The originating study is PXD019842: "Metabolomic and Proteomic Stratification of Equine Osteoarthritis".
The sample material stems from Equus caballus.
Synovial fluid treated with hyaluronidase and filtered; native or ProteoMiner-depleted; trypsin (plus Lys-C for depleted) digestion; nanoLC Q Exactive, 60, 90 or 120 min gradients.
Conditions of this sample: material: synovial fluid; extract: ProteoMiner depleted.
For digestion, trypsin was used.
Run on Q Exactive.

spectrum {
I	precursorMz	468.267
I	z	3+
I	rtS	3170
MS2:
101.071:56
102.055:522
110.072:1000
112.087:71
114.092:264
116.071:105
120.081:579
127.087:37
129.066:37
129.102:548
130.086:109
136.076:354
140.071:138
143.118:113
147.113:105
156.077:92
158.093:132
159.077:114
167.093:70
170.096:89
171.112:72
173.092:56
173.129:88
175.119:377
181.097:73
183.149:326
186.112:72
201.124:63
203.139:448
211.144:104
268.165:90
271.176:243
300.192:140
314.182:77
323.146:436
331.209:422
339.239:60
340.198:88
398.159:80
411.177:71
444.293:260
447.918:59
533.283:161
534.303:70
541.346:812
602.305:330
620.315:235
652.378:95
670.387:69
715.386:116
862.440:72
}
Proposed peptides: {"[Carbamidomethyl]-GAHPLSIEPIGVR": "tentative, 50%", "GAH[Carbamidomethyl]PLSIEPIGVR": "doubtful, 35%"}
The peaks do not settle the modification site.
Protein's organism: Equus caballus
Measured neutral mass: 1401.779 Da
Fragment ions for the leading candidate:
102.055: immonium E
110.072: immonium H
112.087: immonium R-NH3
143.118: IG-CO internal
158.093: a2
171.112: IG internal
173.129: LS-CO internal
175.119: y1
183.149: PL-CO internal
201.124: LS internal
211.144: PL internal
268.165: PIG internal
271.176: y5++
314.182: y3-NH3
323.146: b3
331.209: y3
444.293: y4
533.283: b5
541.346: y5
602.305: b6-H2O
620.315: b6
652.378: y6-H2O
670.387: y6
715.386: b7-H2O
862.440: b8